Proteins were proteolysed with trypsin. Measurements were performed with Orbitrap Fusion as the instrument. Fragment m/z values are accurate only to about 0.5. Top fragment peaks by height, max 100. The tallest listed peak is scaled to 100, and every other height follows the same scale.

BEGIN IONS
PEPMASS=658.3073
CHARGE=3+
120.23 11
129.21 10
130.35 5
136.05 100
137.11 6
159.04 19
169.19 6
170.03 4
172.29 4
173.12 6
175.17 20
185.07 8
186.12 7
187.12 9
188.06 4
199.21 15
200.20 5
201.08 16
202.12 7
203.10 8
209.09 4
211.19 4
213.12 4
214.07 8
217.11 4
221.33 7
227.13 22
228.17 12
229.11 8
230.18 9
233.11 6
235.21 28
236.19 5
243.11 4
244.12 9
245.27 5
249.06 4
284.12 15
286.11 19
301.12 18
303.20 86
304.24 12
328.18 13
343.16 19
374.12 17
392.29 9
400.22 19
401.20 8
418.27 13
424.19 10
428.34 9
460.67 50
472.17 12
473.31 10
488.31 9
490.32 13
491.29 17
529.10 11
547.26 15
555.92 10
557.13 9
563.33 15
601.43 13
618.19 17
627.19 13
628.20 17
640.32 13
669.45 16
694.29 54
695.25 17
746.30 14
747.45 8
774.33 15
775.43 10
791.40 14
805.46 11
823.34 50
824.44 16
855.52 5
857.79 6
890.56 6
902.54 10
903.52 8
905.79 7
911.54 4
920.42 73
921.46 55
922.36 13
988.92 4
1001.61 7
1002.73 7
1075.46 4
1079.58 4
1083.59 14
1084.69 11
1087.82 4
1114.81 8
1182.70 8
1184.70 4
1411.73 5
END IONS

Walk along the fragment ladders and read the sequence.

The precursor appears at m/z 658.3073 with charge 3+; its neutral mass is 1971.900 Da.

y series, read from the C-terminus, beginning at water plus a proton (19.018):
y1 175.17: +156.15 = R
y2 303.20: +128.03 = K/Q
y3 418.27: +115.07 = D
y4 547.26: +128.99 = E
y5 694.29: +147.03 = F
y6 823.34: +129.05 = E
y7 920.42: +97.08 = P
y8 1083.59: +163.17 = Y
y9 1182.70: +99.11 = V
The whole peptide (MH+) lies 790.21 above the last y ion, matching residues left unassigned

b series | from N-terminus | start H+ (1.007):
b ion 563.33: +562.32 = residues left unassigned
b ion 791.40: +228.07 = a gap (could be D + L/I, or E + V, or M + P, or N + N, in either order)
b ion 890.56: +99.16 = V

Partial sequence: <gap 562.32><gap 228.07>VYPEFED(K/Q)R.

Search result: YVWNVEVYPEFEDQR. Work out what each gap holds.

- YVWN: calculated 562.254, observed 562.32
- VE: calculated 228.111, observed 228.07
Peptide mass: 1971.900 Da (calculated).

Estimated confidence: 0.99
Marked peaks:
175.17: y1
303.20: y2
418.27: y3
547.26: y4
694.29: y5
823.34: y6
920.42: y7
460.67: y7++
1083.59: y8
1182.70: y9
563.33: b4
791.40: b6
890.56: b7
640.32: b10++
400.22: y3-H2O
774.33: b6-NH3
235.21: a2
120.23: immonium F
136.05: immonium Y
159.04: immonium W
695.25: y5 13C
824.44: y6 13C
921.46: y7 13C
1084.69: y8 13C